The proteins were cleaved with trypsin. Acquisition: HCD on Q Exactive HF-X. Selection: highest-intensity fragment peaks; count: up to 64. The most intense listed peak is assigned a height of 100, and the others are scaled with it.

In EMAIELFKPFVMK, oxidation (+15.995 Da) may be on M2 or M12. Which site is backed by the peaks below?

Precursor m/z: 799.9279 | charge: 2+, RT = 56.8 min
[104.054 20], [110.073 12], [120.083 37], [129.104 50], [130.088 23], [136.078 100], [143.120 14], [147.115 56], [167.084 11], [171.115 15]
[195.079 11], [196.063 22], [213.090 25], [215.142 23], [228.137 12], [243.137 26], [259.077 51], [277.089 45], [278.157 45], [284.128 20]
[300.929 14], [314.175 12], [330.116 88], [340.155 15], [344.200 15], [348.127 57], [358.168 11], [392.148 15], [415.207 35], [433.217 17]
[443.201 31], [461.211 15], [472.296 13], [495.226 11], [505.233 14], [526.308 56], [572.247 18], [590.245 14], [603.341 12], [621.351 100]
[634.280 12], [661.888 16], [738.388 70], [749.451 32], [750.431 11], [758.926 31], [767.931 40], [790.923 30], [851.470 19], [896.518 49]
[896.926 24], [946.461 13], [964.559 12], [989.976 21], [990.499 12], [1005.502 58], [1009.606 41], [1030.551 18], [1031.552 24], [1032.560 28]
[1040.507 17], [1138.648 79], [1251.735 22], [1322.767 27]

A fit to b3 at 348.127, y5 at 621.351 and y9 at 1138.648 is obtained with M2 and not with M12. EM[Oxidation]AIELFKPFVMK, with M2 as the site.

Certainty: high, 99%
Peak annotations: 147.115 [y1] | 278.157 [y2] | 621.351 [y5] | 749.451 [y6] | 896.518 [y7] | 1009.606 [y8] | 1138.648 [y9] | 1251.735 [y10] | 1322.767 [y11] | 661.888 [y11^2] | 277.089 [b2] | 348.127 [b3] | 461.211 [b4] | 129.104 [y1-H2O] | 130.088 [y1-NH3] | 213.090 [b2-CH4SO] | 259.077 [b2-H2O] | 284.128 [b3-CH4SO] | 330.116 [b3-H2O] | 443.201 [b4-H2O] | 572.247 [b5-H2O] | 433.217 [a4] | 767.931 [parent-CH4SO^2] | 790.923 [parent-H2O^2] | 215.142 [internal-IE-CO] | 243.137 [internal-IE] | 314.175 [internal-AIE] | 344.200 [internal-PFV] | 472.296 [internal-KPFV] | 104.054 [imm. M] | 120.083 [imm. F]